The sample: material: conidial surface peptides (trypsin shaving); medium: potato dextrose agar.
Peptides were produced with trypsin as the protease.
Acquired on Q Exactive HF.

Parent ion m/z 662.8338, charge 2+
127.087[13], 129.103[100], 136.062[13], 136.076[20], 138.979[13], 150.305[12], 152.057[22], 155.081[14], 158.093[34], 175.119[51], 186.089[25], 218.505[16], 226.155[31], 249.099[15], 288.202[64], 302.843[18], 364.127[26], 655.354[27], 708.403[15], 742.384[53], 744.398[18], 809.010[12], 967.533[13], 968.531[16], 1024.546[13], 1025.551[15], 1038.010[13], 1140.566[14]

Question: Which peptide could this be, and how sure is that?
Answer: NADGPKSTHEIR (confidence 99%)

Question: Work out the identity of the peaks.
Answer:
m/z 288.202: y2
m/z 742.384: y6
m/z 175.119: y1
m/z 158.093: a2
m/z 226.155: internal PK
m/z 655.354: y5
m/z 186.089: b2
m/z 1025.551: y9 13C
m/z 155.081: internal GP
m/z 1024.546: y9
m/z 967.533: y8
m/z 127.087: internal GP-CO